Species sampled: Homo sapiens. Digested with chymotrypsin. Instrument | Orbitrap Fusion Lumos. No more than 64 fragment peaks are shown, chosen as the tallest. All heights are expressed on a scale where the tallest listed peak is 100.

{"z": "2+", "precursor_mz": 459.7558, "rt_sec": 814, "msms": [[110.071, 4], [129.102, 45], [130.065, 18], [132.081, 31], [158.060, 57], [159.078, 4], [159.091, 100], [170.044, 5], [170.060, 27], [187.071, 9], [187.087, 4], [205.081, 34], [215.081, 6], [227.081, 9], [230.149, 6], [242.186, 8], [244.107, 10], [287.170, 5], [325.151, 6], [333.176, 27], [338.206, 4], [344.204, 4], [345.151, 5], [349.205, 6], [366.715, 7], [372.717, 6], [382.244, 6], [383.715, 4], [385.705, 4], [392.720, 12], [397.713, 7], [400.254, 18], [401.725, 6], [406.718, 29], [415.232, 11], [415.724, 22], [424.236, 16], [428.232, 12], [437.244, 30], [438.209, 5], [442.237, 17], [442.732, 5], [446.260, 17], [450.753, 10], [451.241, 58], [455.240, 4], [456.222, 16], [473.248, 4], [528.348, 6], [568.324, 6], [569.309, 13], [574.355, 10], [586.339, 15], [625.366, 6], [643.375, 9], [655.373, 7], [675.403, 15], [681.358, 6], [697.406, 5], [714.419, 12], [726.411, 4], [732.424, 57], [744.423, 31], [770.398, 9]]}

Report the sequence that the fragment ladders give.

Neutral mass 917.497 Da (precursor m/z 459.7558, 2+).

We read the y series from the C-terminus, starting from water plus a proton (19.018):
y 205.081: +186.063 = a mass that would fit W, or A + D, or E + G
y 333.176: +128.095 = K
y 446.260: +113.084 = L/I
y 574.355: +128.095 = K
y 675.403: +101.048 = T
y 732.424: +57.021 = G
Remaining mass between the last y ion and MH+: 186.08 = W

b ions in order from the N-terminus, measured from a proton (1.007):
b2 244.107: +243.100 = a mass that would fit D + Q, or E + N, or G + W
b3 345.151: +101.044 = T
b4 473.248: +128.097 = K
b5 586.339: +113.091 = L/I
b6 714.419: +128.080 = K
Whole peptide (MH+, less water) minus the last b ion: 186.07 = a mass that would fit W, or A + D, or E + G

These singly charged ions give only part of the sequence: WGTKLK[gap 186.063]. Each L may be isoleucine.

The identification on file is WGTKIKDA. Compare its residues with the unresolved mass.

186.063 = DA (calculated 186.064)
Total: 917.497 Da calculated, 917.497 Da from the precursor.

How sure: 99%
Ion assignments: 159.078 -> int(GT); 159.091 -> W immonium; 187.071 -> y2-H2O; 205.081 -> y2; 230.149 -> int(TK); 242.186 -> int(KI); 244.107 -> b2; 287.170 -> int(GTK); 333.176 -> y3; 338.206 -> y6 2+; 345.151 -> b3; 349.205 -> b6-NH3 2+; 366.715 -> y7 2+; 400.254 -> int(GTKI); 406.718 -> b7-NH3 2+; 415.232 -> b7 2+; 446.260 -> y4; 450.753 -> prec-H2O 2+; 451.241 -> prec-NH3 2+; 455.240 -> b4-H2O; 456.222 -> b4-NH3; 473.248 -> b4; 568.324 -> b5-H2O; 569.309 -> b5-NH3; 574.355 -> y5; 586.339 -> b5; 675.403 -> y6; 697.406 -> b6-NH3; 714.419 -> b6; 732.424 -> y7